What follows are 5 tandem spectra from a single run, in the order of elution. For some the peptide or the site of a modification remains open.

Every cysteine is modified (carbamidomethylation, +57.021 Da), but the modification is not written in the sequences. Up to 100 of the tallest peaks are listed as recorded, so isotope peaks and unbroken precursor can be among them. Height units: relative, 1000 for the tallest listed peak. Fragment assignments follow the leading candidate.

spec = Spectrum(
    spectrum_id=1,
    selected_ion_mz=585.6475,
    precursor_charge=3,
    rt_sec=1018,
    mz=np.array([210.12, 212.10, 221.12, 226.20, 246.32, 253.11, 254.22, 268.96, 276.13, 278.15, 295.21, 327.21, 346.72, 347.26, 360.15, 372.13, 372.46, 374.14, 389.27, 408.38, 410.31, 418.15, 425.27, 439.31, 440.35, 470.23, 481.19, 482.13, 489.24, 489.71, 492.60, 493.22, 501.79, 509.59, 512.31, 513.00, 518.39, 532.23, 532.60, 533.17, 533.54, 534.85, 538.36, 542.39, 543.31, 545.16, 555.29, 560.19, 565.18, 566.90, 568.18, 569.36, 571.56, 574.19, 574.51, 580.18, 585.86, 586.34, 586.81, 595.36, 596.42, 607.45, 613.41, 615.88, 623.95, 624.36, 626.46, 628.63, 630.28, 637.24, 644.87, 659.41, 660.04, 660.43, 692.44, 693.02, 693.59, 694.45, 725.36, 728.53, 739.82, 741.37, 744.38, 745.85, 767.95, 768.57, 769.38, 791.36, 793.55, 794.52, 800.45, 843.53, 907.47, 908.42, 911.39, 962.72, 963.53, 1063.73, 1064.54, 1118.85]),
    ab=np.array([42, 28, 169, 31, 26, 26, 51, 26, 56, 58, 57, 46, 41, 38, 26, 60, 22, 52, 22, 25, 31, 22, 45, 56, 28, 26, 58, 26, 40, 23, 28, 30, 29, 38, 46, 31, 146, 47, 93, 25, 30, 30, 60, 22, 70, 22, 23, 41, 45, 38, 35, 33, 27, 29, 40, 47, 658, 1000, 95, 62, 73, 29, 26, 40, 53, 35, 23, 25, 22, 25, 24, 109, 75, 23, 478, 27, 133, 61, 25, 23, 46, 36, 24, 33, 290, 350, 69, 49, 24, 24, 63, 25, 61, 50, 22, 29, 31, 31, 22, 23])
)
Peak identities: -
Assignment: not identified

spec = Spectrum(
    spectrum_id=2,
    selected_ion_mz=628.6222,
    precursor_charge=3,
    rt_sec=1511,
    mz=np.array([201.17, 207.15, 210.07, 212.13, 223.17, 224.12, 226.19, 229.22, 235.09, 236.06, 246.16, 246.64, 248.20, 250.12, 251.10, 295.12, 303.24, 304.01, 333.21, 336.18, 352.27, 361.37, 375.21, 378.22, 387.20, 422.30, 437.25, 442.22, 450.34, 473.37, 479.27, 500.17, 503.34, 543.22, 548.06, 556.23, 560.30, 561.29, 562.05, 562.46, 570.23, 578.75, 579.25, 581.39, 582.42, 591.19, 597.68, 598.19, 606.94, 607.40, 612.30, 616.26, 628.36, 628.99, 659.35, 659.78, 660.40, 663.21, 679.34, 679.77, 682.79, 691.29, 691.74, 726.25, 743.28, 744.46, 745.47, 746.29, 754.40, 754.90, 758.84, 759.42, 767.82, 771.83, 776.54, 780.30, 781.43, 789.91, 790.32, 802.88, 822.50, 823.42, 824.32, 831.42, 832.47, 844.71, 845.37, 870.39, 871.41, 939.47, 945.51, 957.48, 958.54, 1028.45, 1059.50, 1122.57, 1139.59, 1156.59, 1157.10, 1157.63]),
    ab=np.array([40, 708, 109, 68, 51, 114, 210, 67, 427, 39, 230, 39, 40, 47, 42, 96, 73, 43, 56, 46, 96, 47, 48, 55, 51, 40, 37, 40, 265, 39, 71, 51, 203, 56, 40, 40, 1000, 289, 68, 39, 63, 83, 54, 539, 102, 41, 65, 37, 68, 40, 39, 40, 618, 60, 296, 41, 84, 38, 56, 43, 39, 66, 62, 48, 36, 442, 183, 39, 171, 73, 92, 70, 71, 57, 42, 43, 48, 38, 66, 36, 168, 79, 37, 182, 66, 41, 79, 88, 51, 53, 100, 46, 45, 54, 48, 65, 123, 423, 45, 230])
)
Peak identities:
303.24	y2 +KR
450.34	y3 +F
581.39	y4 +M
744.46	y5 +Y
831.42	y6 +S
945.51	y7 +N
473.37	y7^2
1059.50	y8 +N
1156.59	y9 +P
578.75	y9^2
235.09	b2 +YA
336.18	b3 +T
503.34	b4 +S[Phospho]
939.47	b8
1139.59	y9-17
207.15	a2
582.42	y4 13C
745.47	y5 13C
832.47	y6 13C
Assignment: YATS[Phospho]PKPNNSYMFKR
Certainty: firm
Chemical formula: C81H123N22O26PS
Cleavages seen: 11 of 14
Source protein: Protein FAM117B (FAM117B, Q6P1L5)

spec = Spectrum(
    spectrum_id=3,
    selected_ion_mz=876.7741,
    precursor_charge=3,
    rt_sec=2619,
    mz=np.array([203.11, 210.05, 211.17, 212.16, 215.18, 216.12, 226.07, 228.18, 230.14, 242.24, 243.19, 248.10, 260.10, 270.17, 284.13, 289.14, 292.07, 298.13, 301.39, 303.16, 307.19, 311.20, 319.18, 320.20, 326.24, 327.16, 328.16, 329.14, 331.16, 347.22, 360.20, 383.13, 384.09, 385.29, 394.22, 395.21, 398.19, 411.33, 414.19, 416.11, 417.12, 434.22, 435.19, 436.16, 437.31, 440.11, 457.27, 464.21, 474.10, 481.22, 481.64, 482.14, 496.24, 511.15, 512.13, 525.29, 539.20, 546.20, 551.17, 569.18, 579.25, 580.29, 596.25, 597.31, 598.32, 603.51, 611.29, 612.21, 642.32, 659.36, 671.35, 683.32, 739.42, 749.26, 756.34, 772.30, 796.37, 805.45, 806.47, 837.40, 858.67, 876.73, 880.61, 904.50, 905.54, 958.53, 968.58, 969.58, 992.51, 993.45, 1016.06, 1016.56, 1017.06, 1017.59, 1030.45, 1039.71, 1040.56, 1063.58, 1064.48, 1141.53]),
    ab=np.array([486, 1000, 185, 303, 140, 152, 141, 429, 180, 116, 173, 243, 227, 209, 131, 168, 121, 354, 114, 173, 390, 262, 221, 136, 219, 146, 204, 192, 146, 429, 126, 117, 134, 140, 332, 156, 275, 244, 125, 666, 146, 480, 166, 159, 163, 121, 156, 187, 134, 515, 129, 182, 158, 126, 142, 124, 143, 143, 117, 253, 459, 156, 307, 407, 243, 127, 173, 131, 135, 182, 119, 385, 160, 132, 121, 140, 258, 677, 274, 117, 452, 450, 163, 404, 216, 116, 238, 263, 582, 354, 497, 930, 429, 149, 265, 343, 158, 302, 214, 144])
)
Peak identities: -
Assignment: none found

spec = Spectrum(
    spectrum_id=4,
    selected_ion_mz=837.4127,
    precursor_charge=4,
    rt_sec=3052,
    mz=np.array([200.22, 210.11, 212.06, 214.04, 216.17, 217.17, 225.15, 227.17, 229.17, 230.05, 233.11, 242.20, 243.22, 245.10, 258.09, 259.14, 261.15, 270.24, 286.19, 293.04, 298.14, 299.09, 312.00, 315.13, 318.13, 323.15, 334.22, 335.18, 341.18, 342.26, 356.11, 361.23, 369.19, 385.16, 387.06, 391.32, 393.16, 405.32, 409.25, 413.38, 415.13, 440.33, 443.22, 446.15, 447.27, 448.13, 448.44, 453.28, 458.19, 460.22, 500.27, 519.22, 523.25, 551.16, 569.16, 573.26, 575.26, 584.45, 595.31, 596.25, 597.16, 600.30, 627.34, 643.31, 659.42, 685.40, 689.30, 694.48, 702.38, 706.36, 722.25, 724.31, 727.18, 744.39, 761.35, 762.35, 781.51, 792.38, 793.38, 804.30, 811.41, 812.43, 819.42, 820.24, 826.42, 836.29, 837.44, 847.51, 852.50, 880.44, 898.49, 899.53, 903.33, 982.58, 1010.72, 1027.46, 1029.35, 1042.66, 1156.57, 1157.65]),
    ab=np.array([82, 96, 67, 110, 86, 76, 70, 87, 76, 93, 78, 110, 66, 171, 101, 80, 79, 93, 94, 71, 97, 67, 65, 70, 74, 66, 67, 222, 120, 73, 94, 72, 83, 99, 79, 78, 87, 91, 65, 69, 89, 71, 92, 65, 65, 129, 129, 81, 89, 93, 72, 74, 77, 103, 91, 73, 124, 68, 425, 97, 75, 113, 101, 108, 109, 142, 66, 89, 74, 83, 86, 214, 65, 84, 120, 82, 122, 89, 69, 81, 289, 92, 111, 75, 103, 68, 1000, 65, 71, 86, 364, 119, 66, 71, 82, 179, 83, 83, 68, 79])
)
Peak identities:
335.18	y2 +CR
448.44	y3 +I
595.31	y4 +F
724.31	y5 +E
811.41	y6 +S
898.49	y7 +S
1027.46	y8 +E
1156.57	y9 +E
318.13	y2-17
706.36	y5-18
880.44	y7-18
270.24	a3
298.14	b3 or y4^2
596.25	y4 13C
812.43	y6 13C
899.53	y7 13C
Assignment: LALGSFVEEYNNKVQLVGLDEESSEFICR isolated at M+1
Certainty: fair
Also possible: LALGSFVEEYN[Deamidated]NKVQLVGLDEESSEFICR - speculative; LALGSFVEEYNN[Deamidated]KVQLVGLDEESSEFICR - speculative
Source protein: DDB1- and CUL4-associated factor 7 (DCAF7, P61962)

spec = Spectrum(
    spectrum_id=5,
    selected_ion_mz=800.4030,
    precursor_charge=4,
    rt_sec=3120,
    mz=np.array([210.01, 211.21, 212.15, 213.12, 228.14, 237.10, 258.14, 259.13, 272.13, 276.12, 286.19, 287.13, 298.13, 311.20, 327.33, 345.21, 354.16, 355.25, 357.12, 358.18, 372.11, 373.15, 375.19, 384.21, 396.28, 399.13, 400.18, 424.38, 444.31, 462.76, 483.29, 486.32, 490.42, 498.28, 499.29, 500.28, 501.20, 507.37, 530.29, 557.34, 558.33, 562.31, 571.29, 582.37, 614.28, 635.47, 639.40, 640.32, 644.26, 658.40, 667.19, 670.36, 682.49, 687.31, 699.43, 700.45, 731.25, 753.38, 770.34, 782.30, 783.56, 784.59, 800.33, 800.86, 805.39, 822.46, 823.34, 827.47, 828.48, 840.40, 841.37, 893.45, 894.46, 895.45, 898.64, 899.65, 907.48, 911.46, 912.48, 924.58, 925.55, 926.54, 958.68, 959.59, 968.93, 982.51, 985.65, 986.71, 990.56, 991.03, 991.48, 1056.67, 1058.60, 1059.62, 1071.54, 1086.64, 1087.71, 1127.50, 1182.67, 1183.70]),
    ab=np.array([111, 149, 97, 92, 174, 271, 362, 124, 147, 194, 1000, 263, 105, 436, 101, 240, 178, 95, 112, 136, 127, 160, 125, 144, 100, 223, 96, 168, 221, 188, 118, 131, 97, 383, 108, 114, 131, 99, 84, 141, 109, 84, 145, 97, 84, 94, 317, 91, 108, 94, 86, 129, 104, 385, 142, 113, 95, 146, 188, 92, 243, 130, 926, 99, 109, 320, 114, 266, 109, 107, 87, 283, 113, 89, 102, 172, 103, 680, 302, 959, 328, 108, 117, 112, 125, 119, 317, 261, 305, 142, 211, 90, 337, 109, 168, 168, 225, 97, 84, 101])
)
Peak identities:
582.37	y4
639.40	y5 +G
770.34	y6 +M
827.47	y7 +G
924.58	y8 +P
1071.54	y9 +F
990.56	y17^2
237.10	b2 +VH
384.21	b3 +F
498.28	b4 +N
753.38	b7 +PTG
840.40	b8 +S
911.46	b9 +A
1058.60	b10 +F
658.40	b12^2 +CP
907.48	y8-17
822.46	b8-18
893.45	b9-18
499.29	b4 13C
640.32	y5 13C
823.34	b8-18 13C
828.48	y7 13C
912.48	b9 13C
925.55	y8 13C
1059.62	b10 13C
Assignment: VHFNPTGSAFCPVNLM[Oxidation]KPLFPGMGFIFR isolated at M+1
Certainty: good
Also possible: VHFNPTGSAFCPVN[Deamidated]LM[Oxidation]KPLFPGMGFIFR - speculative
Chemical formula: C150H221N37O35S3
Cleavages seen: 15 of 27
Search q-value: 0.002
Source protein: Protein FAM117A (FAM117A, Q9C073)

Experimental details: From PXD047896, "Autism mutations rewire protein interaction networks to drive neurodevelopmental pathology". The sample analysed here came from Homo sapiens. Conditions of this sample: method: Orbitrap Fusion Lumos, label-free. Proteins were proteolysed with trypsin. MS2 fragmentation method: HCD. Fragment masses are of low resolution, good to about 0.5 m/z.